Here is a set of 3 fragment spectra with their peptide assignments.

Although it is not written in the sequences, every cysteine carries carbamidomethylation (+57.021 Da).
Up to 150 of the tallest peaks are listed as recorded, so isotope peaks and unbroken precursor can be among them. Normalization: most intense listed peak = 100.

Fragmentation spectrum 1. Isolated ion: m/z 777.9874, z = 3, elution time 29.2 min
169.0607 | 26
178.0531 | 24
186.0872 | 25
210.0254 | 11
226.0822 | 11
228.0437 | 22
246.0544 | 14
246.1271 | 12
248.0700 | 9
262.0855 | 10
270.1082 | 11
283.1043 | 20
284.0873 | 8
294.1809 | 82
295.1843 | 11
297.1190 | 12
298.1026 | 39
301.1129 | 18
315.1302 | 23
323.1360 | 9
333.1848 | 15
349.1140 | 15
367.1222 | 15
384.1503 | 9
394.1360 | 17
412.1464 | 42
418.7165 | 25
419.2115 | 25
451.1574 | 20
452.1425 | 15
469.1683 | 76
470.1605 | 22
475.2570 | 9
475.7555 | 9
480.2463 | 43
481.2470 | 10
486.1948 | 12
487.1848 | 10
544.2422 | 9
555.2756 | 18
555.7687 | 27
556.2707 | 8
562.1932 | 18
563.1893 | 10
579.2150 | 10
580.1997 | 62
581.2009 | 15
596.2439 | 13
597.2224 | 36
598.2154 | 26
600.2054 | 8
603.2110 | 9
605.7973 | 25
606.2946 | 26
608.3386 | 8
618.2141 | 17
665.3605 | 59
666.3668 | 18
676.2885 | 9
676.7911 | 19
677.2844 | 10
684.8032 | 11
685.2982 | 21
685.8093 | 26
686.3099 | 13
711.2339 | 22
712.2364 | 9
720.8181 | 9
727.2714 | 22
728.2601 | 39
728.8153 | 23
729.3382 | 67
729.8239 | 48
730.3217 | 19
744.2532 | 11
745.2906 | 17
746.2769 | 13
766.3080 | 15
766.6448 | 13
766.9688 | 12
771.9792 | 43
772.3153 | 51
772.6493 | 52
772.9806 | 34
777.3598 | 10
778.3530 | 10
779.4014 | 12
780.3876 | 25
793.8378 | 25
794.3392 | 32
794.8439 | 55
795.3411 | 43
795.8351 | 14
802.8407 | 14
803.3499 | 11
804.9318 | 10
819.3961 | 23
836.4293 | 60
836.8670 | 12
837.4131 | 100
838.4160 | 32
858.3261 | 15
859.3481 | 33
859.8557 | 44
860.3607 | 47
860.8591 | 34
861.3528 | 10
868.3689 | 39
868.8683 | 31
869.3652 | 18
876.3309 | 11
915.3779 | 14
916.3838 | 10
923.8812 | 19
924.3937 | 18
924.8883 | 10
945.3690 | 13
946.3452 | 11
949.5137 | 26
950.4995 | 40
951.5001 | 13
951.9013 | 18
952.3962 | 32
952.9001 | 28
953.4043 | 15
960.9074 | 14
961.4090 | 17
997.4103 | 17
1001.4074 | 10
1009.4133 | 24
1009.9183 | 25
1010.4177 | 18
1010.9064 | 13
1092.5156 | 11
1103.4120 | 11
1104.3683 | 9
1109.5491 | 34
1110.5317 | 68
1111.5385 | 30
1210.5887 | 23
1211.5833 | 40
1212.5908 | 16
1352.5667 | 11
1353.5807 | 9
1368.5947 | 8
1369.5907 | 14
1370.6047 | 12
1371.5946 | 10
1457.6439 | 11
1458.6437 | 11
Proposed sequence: [Gln->pyro-Glu]-QGENGQMM[Oxidation]SCTCLGNGKGEFK
Confidence: 85%
Alternatives: [Gln->pyro-Glu]-QGENGQM[Oxidation]MSCTCLGNGKGEFK, probability 10%
The fragments leave the site open.
Bonds covered: 16 of 20
Annotation for the leading candidate: b2 at 169.0607, int(GQ) at 186.0872, int(SC) at 248.0700, int(CT) at 262.0855, a3 at 270.1082, int(GEN-H2O) at 283.1043, y2 at 294.1809, y2 isotope at 295.1843, b3 at 298.1026, int(GEN) at 301.1129, y6^2+ at 333.1848, a4 at 384.1503, b4-H2O at 394.1360, b4 at 412.1464, y8^2+ at 418.7165, b5-H2O at 451.1574, b5-NH3 at 452.1425, b5 at 469.1683, y9^2+ at 475.2570, y9^2+ isotope at 475.7555, y4 at 480.2463, y4 isotope at 481.2470, y10^2+ at 555.2756, b6-H2O at 579.2150, b6-NH3 at 580.1997, b6-NH3 isotope at 581.2009, b6 at 597.2224, y11^2+ at 605.7973, y11^2+ isotope at 606.2946, y5 at 608.3386, y6 at 665.3605, y6 isotope at 666.3668, y12^2+ at 685.8093, y12^2+ isotope at 686.3099, b7-NH3 at 711.2339, b7-NH3 isotope at 712.2364, y13-NH3^2+ at 720.8181, b7 at 728.2601, y13^2+ at 729.3382, prec-H2O^3+ at 771.9792, prec-H2O^3+ isotope at 772.3153, prec-H2O^3+ 2nd isotope at 772.6493, prec-H2O^3+ 3rd isotope at 772.9806, y14-H2O^2+ at 793.8378, y14-NH3^2+ at 794.3392, y14-NH3^2+ isotope at 794.8439, y14-NH3^2+ 2nd isotope at 795.3411, y14^2+ at 802.8407, y8-NH3 at 819.3961, y8 at 836.4293, y15-H2O^2+ at 859.3481, y15-NH3^2+ at 859.8557, y15-NH3^2+ isotope at 860.3607, y15-NH3^2+ 2nd isotope at 860.8591, y15^2+ at 868.3689, y15^2+ isotope at 868.8683, y15^2+ 2nd isotope at 869.3652, y16-NH3^2+ at 923.8812, y9 at 949.5137, y17-H2O^2+ at 951.9013, y17-NH3^2+ at 952.3962, y17-NH3^2+ isotope at 952.9001, y17-NH3^2+ 2nd isotope at 953.4043, y17^2+ at 960.9074, y17^2+ isotope at 961.4090, y18-NH3^2+ at 1009.4133, y18-NH3^2+ isotope at 1009.9183, y18-NH3^2+ 2nd isotope at 1010.4177, y10-NH3 at 1092.5156, b10-H2O at 1104.3683, y10 at 1109.5491, y11 at 1210.5887, y13 at 1457.6439, y13 isotope at 1458.6437

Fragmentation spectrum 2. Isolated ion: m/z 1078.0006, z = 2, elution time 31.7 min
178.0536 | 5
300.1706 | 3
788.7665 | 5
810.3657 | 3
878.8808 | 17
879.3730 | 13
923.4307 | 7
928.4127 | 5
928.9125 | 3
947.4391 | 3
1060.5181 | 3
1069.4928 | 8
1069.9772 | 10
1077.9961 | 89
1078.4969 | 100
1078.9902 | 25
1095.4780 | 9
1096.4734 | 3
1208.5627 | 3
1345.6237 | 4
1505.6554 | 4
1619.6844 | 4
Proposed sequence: IWVHNCHIGDAFSEEANR
Confidence: 90%
Alternatives: n/a
Bonds covered: 8 of 17
Annotation: b2 at 300.1706, b6 at 810.3657, y15^2+ at 878.8808, y8 at 923.4307, y16^2+ at 928.4127, y16^2+ isotope at 928.9125, b7 at 947.4391, b8 at 1060.5181, prec-NH3^2+ at 1069.4928, prec^2+ at 1077.9961, prec^2+ isotope at 1078.4969, prec^2+ 2nd isotope at 1078.9902, y10 at 1095.4780, y10 isotope at 1096.4734, y11 at 1208.5627, y12 at 1345.6237, y13 at 1505.6554, y14 at 1619.6844

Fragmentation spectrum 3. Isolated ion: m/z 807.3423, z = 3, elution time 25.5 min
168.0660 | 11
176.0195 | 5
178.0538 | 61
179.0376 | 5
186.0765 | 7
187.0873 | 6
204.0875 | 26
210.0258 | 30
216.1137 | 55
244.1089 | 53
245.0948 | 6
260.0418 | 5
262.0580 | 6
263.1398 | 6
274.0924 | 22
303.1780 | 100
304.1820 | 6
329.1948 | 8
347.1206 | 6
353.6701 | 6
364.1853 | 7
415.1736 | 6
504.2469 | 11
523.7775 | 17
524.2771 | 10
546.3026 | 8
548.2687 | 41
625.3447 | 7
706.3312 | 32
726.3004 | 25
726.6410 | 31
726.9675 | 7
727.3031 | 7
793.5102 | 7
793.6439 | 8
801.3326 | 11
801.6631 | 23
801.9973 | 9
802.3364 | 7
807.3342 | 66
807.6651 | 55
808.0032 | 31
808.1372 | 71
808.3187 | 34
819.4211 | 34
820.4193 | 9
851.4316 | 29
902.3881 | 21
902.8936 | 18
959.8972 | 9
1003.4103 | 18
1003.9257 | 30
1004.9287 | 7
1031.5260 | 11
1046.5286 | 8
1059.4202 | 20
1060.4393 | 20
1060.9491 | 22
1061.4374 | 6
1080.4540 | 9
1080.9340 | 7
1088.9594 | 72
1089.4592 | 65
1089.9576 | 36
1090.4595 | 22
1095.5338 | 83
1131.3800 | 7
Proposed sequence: GWGNSDCTHDEDAGVICKDQR
Confidence: 99%
Alternatives: n/a
Bonds covered: 10 of 20
Annotation: a2 at 216.1137, b2 at 244.1089, y2 at 303.1780, y2 isotope at 304.1820, y5^2+ at 353.6701, b4 at 415.1736, y9^2+ at 523.7775, y9^2+ isotope at 524.2771, y4 at 546.3026, y5 at 706.3312, y19^3+ at 726.3004, y19^3+ isotope at 726.6410, prec-H2O^3+ at 801.3326, prec-NH3^3+ at 801.6631, prec-NH3^3+ isotope at 801.9973, prec-NH3^3+ 2nd isotope at 802.3364, prec^3+ at 807.3342, prec^3+ isotope at 807.6651, prec^3+ 2nd isotope at 808.0032, y6 at 819.4211, y6 isotope at 820.4193, y15^2+ at 902.3881, y15^2+ isotope at 902.8936, y16^2+ at 959.8972, y17^2+ at 1003.4103, y9 at 1046.5286, b19^2+ at 1059.4202, y18^2+ at 1060.4393, y18^2+ isotope at 1060.9491, y19-NH3^2+ at 1080.4540, y19^2+ at 1088.9594, y19^2+ isotope at 1089.4592, y19^2+ 2nd isotope at 1089.9576, y19^2+ 3rd isotope at 1090.4595

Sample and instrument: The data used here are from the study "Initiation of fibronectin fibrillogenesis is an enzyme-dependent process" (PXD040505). The sample was taken from Homo sapiens. Proteolytic enzyme: trypsin. Peptides were fragmented with HCD.